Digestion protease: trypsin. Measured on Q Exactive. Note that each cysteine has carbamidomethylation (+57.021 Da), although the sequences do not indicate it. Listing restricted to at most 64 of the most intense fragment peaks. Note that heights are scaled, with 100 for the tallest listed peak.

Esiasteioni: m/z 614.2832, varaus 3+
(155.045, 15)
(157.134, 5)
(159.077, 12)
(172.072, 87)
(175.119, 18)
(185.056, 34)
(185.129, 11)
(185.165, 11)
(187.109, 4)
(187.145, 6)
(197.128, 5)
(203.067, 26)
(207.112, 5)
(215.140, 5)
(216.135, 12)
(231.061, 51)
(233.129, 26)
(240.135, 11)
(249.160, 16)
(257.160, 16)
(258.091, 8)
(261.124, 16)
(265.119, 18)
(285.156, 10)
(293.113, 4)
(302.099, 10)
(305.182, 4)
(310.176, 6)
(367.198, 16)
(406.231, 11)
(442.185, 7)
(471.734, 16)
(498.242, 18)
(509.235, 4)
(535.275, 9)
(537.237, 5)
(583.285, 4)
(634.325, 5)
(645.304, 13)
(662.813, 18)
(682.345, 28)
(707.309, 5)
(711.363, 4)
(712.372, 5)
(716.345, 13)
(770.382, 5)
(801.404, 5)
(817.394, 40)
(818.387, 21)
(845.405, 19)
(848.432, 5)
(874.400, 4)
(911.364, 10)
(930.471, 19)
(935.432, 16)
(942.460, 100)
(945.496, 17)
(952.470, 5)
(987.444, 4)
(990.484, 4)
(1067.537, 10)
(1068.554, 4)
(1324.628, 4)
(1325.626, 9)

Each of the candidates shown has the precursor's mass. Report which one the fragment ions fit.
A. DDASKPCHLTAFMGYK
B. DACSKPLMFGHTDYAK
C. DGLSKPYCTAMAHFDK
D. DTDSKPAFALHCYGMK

Option A: DDASKPCHLTAFMGYK. The b and y ion matches total 14 for A, 0 for B, 0 for C and 1 for D.

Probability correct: 0.99
Annotated peaks:
b_2: 231.061
y_7: 817.394
a_2: 203.067
y_8: 930.471
y_4: 498.242
y_11^2: 662.813
y_3: 367.198
y_6: 716.345
y_5: 645.304
y_9: 1067.537
b_3: 302.099
b_8: 911.364
y_2: 310.176
y_13^2: 770.382
y_11: 1324.628